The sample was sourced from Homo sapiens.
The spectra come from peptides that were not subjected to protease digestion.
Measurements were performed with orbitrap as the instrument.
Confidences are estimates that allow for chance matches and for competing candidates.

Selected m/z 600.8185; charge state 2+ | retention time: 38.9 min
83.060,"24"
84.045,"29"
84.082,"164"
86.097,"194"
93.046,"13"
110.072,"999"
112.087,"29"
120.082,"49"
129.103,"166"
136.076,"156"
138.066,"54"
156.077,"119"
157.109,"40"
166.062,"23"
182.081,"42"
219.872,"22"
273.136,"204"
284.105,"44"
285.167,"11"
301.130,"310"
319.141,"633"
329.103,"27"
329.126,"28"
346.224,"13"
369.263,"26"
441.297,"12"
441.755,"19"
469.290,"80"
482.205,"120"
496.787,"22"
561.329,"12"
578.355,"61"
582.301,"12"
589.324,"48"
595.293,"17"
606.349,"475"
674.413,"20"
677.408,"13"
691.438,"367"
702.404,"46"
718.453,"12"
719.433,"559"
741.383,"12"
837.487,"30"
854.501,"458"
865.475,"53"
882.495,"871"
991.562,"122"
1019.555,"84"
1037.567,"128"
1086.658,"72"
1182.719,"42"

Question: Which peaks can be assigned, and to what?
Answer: y1+ +Y (182.081); y2+ +H (319.141); y3+ +Y (482.205); y4+ +I (595.293); b2+ +RQ (285.167); b4+ +LA (469.290); b5+ +H (606.349); b6+ +I (719.433); b7+ +Y (882.495); b7++ (441.755); b8+ +H (1019.555); y2-H2O+ (301.130); b5-NH3+ (589.324); b6-NH3+ (702.404); b7-NH3+ (865.475); a4+ (441.297); a5+ (578.355); a6+ (691.438); a7+ (854.501); a8+ (991.562); immonium Q-NH3 (84.045); immonium L/I (86.097); immonium H (110.072); immonium R-NH3 (112.087); immonium Y (136.076)

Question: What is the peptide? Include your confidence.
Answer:
#1 RQLAHIYHY: 99%